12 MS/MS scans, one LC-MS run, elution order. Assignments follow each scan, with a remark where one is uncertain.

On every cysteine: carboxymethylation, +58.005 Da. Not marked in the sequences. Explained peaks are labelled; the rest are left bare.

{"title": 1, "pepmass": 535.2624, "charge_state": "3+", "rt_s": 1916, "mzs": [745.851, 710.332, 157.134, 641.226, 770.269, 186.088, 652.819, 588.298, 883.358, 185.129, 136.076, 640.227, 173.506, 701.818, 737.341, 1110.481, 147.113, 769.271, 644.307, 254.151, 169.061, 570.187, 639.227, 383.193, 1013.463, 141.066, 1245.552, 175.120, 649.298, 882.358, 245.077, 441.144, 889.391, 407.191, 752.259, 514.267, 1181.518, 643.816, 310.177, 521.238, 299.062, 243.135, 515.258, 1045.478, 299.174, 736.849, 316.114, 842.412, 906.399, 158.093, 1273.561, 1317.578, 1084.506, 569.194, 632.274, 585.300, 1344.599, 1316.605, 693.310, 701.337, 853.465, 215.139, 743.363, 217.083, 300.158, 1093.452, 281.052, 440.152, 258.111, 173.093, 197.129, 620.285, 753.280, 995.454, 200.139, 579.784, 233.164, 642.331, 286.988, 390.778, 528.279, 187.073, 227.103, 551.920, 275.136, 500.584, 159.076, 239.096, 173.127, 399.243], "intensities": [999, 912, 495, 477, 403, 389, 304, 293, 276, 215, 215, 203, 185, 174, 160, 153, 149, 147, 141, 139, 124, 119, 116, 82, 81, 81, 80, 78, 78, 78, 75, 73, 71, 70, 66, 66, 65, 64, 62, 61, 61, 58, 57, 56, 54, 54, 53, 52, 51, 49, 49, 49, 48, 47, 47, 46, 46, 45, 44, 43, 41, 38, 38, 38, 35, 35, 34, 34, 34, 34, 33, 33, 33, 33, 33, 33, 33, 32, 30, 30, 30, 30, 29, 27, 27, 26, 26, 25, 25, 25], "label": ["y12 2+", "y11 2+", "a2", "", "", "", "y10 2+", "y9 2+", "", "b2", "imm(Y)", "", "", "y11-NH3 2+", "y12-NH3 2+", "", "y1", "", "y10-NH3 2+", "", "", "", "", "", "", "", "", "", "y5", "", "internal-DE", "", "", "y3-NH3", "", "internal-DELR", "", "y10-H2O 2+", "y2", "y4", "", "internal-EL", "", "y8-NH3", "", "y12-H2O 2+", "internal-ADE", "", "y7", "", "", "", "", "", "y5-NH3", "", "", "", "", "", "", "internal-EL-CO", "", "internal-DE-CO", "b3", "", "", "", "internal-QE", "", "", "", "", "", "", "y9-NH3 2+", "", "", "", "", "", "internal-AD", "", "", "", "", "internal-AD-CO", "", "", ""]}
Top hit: LADELRQEQD(-18.01)NYK, probability 90%

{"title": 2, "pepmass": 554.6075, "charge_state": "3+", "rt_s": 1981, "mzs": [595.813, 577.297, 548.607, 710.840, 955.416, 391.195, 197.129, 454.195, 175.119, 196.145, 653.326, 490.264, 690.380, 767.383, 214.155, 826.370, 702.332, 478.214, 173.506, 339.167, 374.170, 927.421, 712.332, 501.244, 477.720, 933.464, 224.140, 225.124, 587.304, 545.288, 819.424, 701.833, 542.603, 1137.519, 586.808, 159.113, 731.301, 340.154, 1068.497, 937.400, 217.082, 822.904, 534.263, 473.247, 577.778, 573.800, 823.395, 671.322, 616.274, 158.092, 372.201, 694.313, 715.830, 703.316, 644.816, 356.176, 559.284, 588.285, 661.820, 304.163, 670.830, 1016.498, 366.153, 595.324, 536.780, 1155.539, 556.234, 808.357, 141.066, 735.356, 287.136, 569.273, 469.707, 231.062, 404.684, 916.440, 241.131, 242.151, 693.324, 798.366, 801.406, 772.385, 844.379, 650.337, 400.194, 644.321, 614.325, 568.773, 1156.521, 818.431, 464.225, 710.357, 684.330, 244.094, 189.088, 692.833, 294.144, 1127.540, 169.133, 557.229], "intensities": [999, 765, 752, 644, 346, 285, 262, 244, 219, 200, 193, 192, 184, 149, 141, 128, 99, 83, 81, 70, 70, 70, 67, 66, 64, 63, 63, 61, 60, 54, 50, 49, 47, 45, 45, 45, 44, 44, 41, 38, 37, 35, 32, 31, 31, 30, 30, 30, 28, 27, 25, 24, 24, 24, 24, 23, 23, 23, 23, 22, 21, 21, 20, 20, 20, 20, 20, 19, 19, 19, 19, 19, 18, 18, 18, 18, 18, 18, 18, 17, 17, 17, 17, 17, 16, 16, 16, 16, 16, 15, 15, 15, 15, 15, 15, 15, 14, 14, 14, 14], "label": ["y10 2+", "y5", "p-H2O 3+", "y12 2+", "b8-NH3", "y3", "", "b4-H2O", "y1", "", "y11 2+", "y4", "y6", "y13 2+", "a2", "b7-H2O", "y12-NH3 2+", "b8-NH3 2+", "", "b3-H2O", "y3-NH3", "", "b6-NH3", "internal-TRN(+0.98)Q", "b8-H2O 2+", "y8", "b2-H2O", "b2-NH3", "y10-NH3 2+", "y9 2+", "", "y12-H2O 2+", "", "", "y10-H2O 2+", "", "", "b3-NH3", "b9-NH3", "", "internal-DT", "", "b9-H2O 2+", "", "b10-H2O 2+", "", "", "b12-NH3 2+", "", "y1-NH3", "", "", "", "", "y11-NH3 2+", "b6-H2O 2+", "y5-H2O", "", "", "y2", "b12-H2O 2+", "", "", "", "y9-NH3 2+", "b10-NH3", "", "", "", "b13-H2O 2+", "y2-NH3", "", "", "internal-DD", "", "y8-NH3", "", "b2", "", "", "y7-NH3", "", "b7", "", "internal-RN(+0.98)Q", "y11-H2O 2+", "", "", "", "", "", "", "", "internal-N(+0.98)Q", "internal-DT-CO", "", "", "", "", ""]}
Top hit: QLDDTRN(+0.98)QLSVSER, probability 65%; QLDDTRNQ(+0.98)LSVSER, probability 35%
The doubt is over which residue is modified.

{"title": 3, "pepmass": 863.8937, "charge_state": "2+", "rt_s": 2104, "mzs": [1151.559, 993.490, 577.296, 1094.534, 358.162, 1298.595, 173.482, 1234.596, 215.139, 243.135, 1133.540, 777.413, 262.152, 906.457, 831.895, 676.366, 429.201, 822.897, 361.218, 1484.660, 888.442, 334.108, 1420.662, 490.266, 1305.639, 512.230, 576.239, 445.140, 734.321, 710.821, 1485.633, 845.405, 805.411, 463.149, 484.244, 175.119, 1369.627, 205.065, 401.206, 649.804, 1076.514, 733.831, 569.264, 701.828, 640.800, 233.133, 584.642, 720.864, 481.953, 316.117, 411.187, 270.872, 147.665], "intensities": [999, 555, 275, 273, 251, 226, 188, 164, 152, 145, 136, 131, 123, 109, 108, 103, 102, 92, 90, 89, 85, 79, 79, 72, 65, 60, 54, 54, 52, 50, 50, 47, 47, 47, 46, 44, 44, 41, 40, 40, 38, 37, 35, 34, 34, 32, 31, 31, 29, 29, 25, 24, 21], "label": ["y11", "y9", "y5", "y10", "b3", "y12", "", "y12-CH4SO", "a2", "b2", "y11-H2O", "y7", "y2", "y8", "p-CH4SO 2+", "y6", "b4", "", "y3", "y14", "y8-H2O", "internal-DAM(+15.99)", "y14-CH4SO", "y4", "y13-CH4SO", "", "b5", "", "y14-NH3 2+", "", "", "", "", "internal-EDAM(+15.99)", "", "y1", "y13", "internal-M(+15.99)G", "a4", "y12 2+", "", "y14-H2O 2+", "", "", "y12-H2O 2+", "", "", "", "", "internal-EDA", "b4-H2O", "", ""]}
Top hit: LEDAM(+15.99)GTST(+27.99)TVSEVSR, probability 55%; LEDAM(+15.99)GTSTT(+27.99)VSEVSR, probability 35%
The doubt is over which residue is modified.

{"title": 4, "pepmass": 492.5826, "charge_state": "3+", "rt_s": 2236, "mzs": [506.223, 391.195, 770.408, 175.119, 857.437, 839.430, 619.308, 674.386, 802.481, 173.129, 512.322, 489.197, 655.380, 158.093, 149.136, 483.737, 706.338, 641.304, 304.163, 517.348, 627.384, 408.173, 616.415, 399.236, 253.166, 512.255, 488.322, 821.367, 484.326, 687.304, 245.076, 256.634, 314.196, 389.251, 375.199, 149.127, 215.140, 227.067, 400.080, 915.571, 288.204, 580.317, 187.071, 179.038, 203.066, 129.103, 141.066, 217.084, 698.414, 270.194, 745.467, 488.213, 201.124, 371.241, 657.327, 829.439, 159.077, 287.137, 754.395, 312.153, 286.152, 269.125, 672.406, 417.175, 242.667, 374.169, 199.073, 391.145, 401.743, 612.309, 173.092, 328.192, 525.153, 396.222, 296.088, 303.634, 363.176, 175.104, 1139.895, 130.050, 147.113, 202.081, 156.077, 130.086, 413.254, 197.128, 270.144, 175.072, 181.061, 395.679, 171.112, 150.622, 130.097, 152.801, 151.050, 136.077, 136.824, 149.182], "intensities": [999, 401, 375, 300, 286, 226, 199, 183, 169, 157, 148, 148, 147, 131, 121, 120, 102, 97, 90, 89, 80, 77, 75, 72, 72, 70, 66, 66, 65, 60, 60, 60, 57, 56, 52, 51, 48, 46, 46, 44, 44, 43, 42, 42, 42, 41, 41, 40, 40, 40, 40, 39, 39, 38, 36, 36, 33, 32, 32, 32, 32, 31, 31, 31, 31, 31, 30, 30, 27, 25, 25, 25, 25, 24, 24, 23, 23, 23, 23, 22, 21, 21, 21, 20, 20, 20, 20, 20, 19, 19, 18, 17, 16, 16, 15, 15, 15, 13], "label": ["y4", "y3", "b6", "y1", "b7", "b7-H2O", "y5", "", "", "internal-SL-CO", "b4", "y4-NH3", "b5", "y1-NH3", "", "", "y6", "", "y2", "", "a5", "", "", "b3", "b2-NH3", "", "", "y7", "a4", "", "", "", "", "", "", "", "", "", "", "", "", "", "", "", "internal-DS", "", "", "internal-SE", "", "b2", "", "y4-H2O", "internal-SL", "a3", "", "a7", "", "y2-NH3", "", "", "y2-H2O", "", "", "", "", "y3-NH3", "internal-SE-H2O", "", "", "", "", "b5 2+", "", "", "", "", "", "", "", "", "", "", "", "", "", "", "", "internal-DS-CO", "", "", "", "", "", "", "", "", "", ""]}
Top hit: IRELE(+14.02)DSLDSER, probability 85%; something else, probability 15%

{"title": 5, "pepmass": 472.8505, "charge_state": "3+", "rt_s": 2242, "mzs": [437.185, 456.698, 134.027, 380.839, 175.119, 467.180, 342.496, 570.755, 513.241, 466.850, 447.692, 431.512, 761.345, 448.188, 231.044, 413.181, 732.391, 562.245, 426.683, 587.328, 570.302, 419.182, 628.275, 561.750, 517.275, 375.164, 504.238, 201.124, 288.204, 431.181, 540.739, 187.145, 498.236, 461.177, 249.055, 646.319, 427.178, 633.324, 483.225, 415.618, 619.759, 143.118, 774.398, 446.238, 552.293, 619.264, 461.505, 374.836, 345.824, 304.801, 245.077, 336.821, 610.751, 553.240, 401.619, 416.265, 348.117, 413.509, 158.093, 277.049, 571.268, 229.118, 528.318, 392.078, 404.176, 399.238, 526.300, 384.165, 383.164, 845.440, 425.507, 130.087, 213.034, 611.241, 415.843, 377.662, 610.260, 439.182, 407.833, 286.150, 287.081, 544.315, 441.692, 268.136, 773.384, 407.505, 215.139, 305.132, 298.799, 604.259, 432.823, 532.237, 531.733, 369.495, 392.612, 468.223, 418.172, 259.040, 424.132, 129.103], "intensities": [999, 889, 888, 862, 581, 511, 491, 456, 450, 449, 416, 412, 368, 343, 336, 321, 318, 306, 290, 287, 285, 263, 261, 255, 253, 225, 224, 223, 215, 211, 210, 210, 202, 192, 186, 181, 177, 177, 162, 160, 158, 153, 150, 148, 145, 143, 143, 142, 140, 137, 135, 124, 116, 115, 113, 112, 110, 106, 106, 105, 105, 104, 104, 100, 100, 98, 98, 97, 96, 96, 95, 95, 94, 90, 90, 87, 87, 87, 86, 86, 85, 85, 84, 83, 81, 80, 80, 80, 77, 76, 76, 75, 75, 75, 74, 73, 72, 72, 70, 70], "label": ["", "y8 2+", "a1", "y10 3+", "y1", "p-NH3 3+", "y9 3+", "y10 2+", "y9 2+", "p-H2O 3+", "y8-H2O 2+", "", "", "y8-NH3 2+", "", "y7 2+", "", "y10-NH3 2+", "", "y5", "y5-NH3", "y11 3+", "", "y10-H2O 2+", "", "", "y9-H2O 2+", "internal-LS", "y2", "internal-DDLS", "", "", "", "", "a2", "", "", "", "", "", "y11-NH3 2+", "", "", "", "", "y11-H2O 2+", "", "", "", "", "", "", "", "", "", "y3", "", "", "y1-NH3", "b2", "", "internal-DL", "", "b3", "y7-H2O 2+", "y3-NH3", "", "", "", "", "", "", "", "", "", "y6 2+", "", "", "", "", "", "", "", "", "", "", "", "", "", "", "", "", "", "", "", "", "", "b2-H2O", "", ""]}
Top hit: CDDLSAENGQLR plus a calcium ion in place of two protons (+37.947 Da), site not determined, probability 90%

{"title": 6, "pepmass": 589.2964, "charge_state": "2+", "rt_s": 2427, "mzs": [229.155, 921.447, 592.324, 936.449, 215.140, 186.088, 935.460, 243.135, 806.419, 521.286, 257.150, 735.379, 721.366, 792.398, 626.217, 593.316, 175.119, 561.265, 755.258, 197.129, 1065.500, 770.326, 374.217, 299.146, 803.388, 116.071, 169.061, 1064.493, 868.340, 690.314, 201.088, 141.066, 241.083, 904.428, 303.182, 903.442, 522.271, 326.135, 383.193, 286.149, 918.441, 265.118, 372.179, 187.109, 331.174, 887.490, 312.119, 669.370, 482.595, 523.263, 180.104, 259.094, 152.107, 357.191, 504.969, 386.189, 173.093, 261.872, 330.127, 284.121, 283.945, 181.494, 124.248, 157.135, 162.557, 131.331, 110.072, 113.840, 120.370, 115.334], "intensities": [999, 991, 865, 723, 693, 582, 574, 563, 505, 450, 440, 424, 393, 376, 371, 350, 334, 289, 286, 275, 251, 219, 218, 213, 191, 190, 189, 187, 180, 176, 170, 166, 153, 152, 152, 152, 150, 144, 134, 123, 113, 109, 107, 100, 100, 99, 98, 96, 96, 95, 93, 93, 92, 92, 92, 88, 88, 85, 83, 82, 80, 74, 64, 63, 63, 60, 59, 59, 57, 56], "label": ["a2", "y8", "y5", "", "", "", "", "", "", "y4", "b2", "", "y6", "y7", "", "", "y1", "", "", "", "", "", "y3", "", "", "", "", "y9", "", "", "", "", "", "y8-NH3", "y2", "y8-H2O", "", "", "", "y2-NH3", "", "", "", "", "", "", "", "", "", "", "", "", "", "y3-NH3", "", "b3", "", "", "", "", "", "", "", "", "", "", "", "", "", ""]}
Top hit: LE(+14.02)EAEAFAQR, probability 45%; LEEAE(+14.02)AFAQR, probability 35%; LEE(+14.02)AEAFAQR, probability 10%
The doubt is over which residue is modified.

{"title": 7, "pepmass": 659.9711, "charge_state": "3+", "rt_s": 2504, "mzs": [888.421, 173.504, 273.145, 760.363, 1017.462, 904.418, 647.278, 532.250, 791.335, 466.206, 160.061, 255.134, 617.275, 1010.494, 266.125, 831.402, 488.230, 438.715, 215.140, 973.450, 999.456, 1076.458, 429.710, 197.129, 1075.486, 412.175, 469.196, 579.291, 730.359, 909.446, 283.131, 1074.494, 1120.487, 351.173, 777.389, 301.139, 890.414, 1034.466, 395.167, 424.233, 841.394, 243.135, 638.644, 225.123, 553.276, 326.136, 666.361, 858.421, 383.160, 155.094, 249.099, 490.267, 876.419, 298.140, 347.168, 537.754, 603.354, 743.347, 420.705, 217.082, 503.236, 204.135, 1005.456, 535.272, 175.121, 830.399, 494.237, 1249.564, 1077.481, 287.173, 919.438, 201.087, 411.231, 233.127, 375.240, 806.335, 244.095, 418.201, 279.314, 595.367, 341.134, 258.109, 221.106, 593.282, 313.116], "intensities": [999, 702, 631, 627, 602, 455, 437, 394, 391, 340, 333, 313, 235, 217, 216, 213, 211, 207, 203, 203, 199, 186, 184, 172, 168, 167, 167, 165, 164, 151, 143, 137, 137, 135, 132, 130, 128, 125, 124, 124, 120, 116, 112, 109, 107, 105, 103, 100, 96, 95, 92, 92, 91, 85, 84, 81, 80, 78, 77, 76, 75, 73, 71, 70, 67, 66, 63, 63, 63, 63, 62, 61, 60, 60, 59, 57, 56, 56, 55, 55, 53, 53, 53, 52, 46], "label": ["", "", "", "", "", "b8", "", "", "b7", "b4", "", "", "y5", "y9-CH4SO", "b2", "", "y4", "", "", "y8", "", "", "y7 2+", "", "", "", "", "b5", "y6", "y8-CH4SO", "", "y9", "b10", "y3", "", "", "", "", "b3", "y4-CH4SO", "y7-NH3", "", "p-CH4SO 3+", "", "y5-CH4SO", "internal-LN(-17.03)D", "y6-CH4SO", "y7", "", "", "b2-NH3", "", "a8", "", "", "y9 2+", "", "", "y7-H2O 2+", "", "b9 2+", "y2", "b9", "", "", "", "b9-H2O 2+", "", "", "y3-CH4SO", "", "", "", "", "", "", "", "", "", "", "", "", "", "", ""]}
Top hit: HQEALN(-17.03)DLTDQLEHM(+15.99)GK, probability 70%; something else, probability 30%

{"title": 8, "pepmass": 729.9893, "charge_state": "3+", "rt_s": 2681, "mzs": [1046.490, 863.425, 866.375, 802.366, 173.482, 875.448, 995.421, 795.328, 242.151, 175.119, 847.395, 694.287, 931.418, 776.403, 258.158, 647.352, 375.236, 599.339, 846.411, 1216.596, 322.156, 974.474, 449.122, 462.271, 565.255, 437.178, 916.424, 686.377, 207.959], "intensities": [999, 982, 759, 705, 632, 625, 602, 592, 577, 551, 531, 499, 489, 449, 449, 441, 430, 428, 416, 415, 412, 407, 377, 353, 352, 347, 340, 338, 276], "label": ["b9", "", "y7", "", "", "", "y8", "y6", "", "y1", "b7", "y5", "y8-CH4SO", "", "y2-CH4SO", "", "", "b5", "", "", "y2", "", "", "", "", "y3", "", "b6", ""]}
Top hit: KDLELSCAQFEATEQN(+0.98)M(+15.99)R, probability 98%

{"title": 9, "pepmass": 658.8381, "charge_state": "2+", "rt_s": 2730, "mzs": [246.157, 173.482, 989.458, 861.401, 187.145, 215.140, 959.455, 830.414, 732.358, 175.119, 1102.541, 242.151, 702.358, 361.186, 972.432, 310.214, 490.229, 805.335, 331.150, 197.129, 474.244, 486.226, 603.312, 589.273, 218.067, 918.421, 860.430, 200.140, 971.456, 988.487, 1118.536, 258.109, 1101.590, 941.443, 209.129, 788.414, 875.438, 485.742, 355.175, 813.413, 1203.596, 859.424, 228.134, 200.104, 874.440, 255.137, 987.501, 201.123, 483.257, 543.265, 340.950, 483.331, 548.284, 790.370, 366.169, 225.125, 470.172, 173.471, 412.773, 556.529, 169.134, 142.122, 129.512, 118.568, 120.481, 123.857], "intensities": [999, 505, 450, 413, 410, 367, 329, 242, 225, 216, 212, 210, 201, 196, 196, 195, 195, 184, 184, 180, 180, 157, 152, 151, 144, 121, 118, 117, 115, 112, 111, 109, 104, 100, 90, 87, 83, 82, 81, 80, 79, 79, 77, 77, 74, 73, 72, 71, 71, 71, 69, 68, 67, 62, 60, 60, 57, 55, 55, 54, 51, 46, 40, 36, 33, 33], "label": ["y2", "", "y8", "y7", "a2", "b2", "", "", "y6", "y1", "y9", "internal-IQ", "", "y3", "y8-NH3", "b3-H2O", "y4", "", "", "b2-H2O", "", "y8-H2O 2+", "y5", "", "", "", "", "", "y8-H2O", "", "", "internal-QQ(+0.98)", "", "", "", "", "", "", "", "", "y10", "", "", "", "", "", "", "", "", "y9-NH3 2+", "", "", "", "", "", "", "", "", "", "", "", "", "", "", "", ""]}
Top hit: ITIQQ(+0.98)ELEDAR, probability 98%

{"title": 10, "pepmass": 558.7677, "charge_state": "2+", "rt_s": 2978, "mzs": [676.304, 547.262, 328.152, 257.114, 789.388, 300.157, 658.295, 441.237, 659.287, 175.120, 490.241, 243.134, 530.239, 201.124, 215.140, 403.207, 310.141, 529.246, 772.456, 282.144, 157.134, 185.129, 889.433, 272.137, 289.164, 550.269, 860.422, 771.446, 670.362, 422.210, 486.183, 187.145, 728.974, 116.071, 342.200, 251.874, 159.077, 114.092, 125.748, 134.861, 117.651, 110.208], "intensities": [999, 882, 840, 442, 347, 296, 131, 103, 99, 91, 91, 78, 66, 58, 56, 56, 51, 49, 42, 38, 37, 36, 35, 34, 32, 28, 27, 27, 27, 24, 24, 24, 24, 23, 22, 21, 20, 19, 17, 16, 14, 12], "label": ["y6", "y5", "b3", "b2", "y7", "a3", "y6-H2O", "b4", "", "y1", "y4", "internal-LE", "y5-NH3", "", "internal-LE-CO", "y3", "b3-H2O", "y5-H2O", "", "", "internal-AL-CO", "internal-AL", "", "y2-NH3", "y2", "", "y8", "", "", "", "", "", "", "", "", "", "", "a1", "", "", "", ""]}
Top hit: (+27.99)-IDALEGSNNR, probability 85%; something else, probability 15%

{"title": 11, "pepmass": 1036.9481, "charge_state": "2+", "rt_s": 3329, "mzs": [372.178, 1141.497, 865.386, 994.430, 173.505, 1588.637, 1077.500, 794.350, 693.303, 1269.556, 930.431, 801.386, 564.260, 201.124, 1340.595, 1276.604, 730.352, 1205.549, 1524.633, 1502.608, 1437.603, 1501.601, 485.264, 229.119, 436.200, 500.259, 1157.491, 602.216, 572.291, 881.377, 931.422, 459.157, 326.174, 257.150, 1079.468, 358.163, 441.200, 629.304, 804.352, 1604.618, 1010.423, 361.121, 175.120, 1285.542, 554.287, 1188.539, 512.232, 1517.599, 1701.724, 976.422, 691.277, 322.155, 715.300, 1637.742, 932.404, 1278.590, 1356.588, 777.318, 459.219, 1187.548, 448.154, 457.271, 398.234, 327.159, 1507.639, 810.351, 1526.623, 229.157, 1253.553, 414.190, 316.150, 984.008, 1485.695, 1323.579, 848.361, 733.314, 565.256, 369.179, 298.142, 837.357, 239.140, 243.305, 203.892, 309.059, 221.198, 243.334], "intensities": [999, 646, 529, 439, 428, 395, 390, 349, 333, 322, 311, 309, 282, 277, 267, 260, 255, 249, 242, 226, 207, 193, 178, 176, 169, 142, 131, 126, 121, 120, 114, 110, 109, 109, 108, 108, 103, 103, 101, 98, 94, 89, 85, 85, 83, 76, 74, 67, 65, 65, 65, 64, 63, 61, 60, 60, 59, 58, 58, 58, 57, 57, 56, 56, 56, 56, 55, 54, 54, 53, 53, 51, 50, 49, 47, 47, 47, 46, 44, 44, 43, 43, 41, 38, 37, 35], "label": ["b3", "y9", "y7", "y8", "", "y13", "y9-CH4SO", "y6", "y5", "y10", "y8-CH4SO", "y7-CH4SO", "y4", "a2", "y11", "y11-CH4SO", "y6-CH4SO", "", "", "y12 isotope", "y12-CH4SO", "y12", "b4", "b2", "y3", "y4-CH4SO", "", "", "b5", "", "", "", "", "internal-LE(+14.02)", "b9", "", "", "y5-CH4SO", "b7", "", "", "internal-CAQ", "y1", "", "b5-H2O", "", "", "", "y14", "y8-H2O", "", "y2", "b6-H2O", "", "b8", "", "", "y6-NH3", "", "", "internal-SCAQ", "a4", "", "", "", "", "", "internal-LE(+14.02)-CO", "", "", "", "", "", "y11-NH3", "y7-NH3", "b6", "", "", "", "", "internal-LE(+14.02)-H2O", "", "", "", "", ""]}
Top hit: DLE(+14.02)LSCAQFEATEQNM(+15.99)R, probability 90%

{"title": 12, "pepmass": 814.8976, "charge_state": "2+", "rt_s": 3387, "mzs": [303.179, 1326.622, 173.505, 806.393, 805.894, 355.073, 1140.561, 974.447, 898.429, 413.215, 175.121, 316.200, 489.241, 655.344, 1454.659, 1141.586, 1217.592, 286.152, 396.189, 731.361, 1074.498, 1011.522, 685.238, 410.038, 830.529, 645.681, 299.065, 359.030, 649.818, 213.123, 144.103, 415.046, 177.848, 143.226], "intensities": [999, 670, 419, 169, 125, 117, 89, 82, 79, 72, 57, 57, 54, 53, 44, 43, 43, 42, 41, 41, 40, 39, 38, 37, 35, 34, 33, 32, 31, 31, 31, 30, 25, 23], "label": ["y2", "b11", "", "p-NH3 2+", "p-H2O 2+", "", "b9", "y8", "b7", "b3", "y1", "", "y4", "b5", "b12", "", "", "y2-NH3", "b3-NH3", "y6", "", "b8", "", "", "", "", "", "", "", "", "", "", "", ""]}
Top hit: (+27.99)-IRDLENELEADQR, probability 75%; something else, probability 25%

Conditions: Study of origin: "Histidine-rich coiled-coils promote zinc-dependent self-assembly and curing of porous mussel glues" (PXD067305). Species: Mytilus edulis. Gel bands reduced with DTT, alkylated with iodoacetic acid, trypsin digested; nano-LC on Acclaim PepMap C18, 3 h 2-35% acetonitrile gradient; Orbitrap Fusion, MS1 120,000 resolution, HCD MS2 at top speed. Protease for the digest: trypsin. Analysis was carried out on Orbitrap Fusion.